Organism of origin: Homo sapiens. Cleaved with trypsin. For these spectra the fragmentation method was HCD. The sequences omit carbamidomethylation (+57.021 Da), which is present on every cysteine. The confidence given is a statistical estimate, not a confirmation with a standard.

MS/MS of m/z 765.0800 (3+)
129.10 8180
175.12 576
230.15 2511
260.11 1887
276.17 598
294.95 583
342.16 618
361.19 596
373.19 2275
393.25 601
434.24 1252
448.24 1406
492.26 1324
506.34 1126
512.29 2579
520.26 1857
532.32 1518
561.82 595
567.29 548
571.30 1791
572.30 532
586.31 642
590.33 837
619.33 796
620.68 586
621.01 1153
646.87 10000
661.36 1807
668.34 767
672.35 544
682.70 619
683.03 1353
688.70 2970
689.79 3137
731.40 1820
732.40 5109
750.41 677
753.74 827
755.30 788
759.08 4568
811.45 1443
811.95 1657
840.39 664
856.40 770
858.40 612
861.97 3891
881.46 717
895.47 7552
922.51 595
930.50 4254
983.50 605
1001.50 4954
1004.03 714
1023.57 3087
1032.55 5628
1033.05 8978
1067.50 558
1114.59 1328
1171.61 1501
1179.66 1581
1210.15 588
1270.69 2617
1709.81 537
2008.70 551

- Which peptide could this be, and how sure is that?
  TKGFHTTIDIGVKYAEKQTR
Assignment confidence: 99%
Alternatives: none

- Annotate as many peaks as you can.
  m/z 175.12: y1+
m/z 276.17: y2+
m/z 532.32: y4+
m/z 661.36: y5+
m/z 732.40: y6+
m/z 895.47: y7+
m/z 448.24: y7++
m/z 1023.57: y8+
m/z 512.29: y8++
m/z 561.82: y9++
m/z 1179.66: y10+
m/z 590.33: y10++
m/z 646.87: y11++
m/z 811.45: y14++
m/z 861.97: y15++
m/z 930.50: y16++
m/z 1004.03: y17++
m/z 1032.55: y18++
m/z 688.70: y18+++
m/z 731.40: y19+++
m/z 230.15: b2+
m/z 434.24: b4+
m/z 571.30: b5+
m/z 672.35: b6+
m/z 1001.50: b9+
m/z 1114.59: b10+
m/z 1171.61: b11+
m/z 586.31: b11++
m/z 1270.69: b12+
m/z 881.46: b16++
m/z 983.50: b9-H2O+
m/z 759.08: precursor-H2O+++
m/z 342.16: int(GFH)
m/z 811.95: y14++ 13C
m/z 1033.05: y18++ 13C